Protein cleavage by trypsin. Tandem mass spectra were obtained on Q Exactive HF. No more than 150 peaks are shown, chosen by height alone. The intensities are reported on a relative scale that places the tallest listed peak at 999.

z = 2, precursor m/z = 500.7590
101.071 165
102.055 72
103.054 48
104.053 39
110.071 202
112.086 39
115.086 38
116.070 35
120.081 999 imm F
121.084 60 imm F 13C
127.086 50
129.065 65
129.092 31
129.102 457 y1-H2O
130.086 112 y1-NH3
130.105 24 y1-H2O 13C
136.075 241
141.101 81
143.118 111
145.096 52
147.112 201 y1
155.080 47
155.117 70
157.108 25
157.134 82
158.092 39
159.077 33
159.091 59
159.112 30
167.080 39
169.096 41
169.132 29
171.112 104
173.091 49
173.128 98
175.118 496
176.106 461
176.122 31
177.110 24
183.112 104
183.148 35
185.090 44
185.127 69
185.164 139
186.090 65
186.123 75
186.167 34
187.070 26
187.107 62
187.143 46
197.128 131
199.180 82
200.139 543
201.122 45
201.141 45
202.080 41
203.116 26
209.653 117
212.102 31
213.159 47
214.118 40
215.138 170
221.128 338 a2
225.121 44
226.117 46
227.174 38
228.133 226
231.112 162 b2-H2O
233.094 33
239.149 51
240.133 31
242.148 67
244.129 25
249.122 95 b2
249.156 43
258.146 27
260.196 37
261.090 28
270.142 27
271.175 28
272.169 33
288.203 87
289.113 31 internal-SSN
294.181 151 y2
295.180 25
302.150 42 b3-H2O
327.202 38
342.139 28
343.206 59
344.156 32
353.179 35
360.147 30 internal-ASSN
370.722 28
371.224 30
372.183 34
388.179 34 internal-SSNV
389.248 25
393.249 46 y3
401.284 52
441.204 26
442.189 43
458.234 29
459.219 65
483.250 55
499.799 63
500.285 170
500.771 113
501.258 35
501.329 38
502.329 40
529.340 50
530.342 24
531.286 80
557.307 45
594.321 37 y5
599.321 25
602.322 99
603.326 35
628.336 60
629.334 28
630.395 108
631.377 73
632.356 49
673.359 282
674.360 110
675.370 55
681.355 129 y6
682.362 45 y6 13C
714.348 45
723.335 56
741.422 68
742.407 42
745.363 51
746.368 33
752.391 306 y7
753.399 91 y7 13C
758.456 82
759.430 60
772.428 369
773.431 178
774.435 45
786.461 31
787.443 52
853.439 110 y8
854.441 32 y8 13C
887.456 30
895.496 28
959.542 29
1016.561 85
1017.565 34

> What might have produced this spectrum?
- FTASSNVFK, probability 0.99
Likely interfering peptide: IGADKGTVQEITLR (3+, m/z 500.95): b2 at 171.112, y1 at 175.118, b3 at 242.148, y2 at 288.203, y3 at 389.248, y5 at 631.377, b8 at 742.407, y6 at 759.430